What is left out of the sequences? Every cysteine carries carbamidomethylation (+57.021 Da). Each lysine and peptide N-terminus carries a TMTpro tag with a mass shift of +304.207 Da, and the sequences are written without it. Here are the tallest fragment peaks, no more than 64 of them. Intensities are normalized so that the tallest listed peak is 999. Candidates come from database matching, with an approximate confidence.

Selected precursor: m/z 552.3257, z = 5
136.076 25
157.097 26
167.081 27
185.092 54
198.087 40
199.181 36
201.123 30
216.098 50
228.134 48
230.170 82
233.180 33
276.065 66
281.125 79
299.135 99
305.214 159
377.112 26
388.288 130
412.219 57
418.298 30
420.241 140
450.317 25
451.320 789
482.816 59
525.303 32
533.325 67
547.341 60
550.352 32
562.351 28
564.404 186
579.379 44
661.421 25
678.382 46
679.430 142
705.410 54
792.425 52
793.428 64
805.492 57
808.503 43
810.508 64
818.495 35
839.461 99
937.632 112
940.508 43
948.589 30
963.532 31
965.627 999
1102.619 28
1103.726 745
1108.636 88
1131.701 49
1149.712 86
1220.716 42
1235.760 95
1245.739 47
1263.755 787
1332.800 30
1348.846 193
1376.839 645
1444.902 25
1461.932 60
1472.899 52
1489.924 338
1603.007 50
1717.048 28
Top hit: DLKPSNLLLNTTCDLK [50%]; DLKPSNLLINTTCDLK [50%]
The I/L forms fit the peaks equally well.
Peak identities, assuming the first:
- y1+, 451.320
- y2+, 564.404
- y3+, 679.430
- y4+, 839.461
- y5+, 940.508
- b1+, 420.241
- b2+, 533.325
- b3+, 965.627
- b5+, 1149.712
- b6+, 1263.755
- b7+, 1376.839
- b8+, 1489.924
- b9+, 1603.007
- b10+, 1717.048
- y3-H2O+, 661.421
- b5-H2O+, 1131.701
- b6-H2O+, 1245.739
- b8-NH3+, 1472.899
- a3+, 937.632
- a6+, 1235.760
- a7+, 1348.846
- a8+, 1461.932
- int PS-CO, 157.097
- int PS-H2O, 167.081
- int PS, 185.092
- int NT-H2O, 198.087
- int NT, 216.098
- int NL, 228.134
- int CD, 276.065
- int PSN-H2O, 281.125
- int PSN, 299.135
- int TCD, 377.112
- int PSNL, 412.219
- int PSNLL, 525.303
- cleaved tag, 305.214

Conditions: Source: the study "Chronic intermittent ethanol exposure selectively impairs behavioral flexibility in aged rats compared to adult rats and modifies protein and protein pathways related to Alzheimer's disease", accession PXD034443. Species sampled: Rattus norvegicus. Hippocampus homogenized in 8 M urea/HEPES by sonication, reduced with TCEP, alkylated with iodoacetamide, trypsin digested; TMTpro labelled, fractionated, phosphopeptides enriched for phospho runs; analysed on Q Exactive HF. Protease used: trypsin. The data come from Q Exactive HF.